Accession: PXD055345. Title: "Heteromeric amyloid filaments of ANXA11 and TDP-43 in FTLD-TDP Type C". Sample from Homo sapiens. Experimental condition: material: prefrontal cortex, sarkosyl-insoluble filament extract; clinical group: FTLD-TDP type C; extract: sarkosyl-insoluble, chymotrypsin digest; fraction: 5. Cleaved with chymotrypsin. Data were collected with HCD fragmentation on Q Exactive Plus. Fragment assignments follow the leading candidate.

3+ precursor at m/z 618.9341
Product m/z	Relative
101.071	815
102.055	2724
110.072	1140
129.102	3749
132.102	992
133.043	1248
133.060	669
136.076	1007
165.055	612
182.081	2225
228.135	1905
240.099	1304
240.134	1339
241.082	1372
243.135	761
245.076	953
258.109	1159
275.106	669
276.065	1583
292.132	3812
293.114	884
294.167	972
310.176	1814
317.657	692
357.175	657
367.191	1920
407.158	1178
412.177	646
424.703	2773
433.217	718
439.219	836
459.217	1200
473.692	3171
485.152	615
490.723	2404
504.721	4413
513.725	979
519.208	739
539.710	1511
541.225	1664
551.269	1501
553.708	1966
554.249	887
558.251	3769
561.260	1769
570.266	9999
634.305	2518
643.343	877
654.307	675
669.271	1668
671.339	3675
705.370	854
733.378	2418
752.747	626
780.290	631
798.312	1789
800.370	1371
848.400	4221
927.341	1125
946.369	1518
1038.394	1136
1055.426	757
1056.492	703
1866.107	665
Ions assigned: 182.08: y1, 310.18: y2, 439.22: y3, 554.25: y4, 669.27: y5, 798.31: y6, 927.34: y7, 1055.43: y8, 558.25: b5, 671.34: b6, 800.37: b7, 780.29: y6-H2O, 1038.39: y8-NH3, 519.21: y8-H2O++, 412.18: b4-H2O, 541.23: b5-NH3, 654.31: b6-NH3, 643.34: a6, 101.07: Imm-Q, 102.06: Imm-E, 136.08: Imm-Y
Best hit: KDGEQIEQEEDDEKY
How sure: high
Also possible: none in contention
Mods: none | Chemical formula: C76H115N19O35 | Error: +0.1 ppm | Matched intensity: 29% | Bond coverage: 10 of 14 | Species: Homo sapiens | Termini: one end was not made by the enzyme | Stretches of unproven order: K1-Q5